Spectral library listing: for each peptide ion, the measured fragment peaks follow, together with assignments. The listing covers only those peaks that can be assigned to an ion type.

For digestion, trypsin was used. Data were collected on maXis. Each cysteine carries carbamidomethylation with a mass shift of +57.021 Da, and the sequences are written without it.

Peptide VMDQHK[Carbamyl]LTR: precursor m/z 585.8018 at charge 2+
346.139[16] = b3
389.249[50] = y3
404.231[14] = y6-H2O++
404.729[30] = y6-NH3++
413.231[18] = y6++
462.236[14] = y7-NH3++
527.753[15] = y8-NH3++
536.270[30] = y8++
560.349[29] = y4
577.294[89] = parent-NH3++
611.263[14] = b5
680.385[18] = y5-NH3
697.408[64] = y5
808.435[15] = y6-NH3
825.457[19] = y6
923.462[11] = y7-NH3
940.493[100] = y7
1071.544[26] = y8
Confidence in the match: probable, 90%

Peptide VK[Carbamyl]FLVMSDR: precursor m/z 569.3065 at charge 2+
271.176[17] = b2
272.132[2] = y2-H2O
377.180[21] = y3
401.217[2] = b3-NH3
416.229[7] = b7-NH3++
418.243[2] = b3
508.223[47] = y4
607.287[45] = y5
720.366[35] = y6
867.435[100] = y7
1038.530[7] = y8
Confidence in the match: probable, 90%